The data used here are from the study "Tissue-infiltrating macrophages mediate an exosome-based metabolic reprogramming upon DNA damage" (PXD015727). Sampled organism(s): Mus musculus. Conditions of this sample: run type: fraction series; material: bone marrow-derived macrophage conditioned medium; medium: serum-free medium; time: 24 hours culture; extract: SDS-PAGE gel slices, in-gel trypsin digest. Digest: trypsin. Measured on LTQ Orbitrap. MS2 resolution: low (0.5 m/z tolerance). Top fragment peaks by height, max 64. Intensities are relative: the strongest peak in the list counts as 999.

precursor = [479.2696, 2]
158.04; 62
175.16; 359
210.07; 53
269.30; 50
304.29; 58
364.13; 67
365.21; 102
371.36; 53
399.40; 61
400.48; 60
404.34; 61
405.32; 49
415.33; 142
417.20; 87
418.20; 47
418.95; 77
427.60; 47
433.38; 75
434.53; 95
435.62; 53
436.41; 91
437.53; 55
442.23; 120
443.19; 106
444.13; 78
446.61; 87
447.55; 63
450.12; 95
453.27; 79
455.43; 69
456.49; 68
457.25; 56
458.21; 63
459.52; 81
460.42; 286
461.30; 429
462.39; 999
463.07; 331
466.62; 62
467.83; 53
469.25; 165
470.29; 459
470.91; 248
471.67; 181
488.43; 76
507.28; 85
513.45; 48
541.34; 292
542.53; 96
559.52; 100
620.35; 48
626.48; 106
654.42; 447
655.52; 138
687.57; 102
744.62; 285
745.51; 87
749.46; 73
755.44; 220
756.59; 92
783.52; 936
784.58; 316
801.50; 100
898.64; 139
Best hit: [Carbamidomethyl]-RGQAALER
Certainty: low
Neutral mass: 956.525 Da
Peak identities: 175.16 y1, 304.29 y2, 417.20 y3, 488.43 y4, 559.52 y5, 687.57 y6, 744.62 y7, 541.34 b5, 654.42 b6, 783.52 b7, 453.27 b4-NH3, 371.36 a3, 513.45 a5, 626.48 a6, 755.44 a7, 542.53 b5 13C, 655.52 b6 13C, 745.51 y7 13C, 784.58 b7 13C